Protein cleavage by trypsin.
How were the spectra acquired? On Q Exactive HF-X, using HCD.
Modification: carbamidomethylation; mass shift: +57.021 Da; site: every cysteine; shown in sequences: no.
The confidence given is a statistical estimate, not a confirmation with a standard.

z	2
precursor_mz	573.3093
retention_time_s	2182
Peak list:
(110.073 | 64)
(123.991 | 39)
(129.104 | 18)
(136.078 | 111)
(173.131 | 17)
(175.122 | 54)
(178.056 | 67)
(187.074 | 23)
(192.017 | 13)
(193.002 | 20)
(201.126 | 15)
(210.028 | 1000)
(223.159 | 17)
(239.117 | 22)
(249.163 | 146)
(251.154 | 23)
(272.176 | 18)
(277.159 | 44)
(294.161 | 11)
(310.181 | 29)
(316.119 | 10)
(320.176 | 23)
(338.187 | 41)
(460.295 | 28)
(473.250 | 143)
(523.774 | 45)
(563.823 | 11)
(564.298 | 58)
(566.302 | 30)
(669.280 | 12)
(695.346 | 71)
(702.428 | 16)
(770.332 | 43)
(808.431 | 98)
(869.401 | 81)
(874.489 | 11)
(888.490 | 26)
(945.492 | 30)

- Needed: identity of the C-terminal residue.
  Arginine, R.

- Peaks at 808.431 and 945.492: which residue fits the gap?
  Gap: 137.061 | Match: histidine (H) | Residue mass: 137.059

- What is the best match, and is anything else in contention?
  {"VTHLEYLDR": "99%"}

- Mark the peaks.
  473.250: y7++; 136.078: immonium Y; 808.431: y6; 695.346: y5; 110.073: immonium H; 175.122: y1; 523.774: y8++; 338.187: b3; 945.492: y7; 566.302: y4; 320.176: b3-H2O; 173.131: a2; 201.126: b2